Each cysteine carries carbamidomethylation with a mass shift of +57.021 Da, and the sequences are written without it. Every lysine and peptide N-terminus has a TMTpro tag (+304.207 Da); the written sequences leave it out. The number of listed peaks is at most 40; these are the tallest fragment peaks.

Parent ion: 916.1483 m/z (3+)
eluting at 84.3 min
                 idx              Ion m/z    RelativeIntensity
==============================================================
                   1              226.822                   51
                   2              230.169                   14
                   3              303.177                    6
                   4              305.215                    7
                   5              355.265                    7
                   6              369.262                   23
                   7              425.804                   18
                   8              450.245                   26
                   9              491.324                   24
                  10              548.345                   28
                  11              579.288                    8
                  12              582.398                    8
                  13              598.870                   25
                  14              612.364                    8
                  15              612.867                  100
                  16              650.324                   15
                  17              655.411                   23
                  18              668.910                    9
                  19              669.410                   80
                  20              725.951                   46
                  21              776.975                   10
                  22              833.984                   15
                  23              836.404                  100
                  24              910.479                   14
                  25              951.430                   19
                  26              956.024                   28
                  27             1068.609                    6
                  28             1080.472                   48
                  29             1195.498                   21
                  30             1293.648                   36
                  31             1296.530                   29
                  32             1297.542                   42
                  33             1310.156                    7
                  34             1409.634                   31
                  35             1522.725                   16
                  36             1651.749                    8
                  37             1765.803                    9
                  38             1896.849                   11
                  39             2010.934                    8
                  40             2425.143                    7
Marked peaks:
303.177: y2 +QR
450.245: y3 +F
579.288: y4 +E
650.324: y5 +A
836.404: y6 +W
951.430: y7 +D
1080.472: y8 +E
1195.498: y9 +D
1409.634: y11 +IT
1522.725: y12 +L
1651.749: y13 +E
1765.803: y14 +N
1896.849: y15 +M
369.262: b1 2+ +K
425.804: b2 2+ +I
491.324: b3 2+ +M
548.345: b4 2+ +N
612.867: b5 2+ +E
669.410: b6 2+ +L
725.951: b7 2+ +I
833.984: b9 2+ +TD
956.024: b11 2+ +ED
910.479: precursor-NH3 3+
305.215: whole tag
Proposed peptide: KIMNELITDEDWAEFQR, probability 0.99
Mods: only the fixed ones | Molecular formula: C110[13C]14H194N26[15N]4O37S | Monoisotopic mass: 2745.4293 Da | Mass error: -2.3 ppm | Backbone bonds with an ion: 15 of 16 | Protein: ATP synthase epsilon chain (atpC, Q6MGM8) | Residues: 105-121 | Species: Bdellovibrio bacteriovorus | Observed mass: 2745.423 Da | Order not fixed by the main ion series: Q16-R17

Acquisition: Species sampled: Bdellovibrio bacteriovorus HD100. Recorded for this sample: strain: HD100 and K-12 MG1655; material: cell pellet; genotype: wild type; medium: Ca/HEPES buffer. Proteins were digested with trypsin. The data come from Orbitrap Fusion Lumos.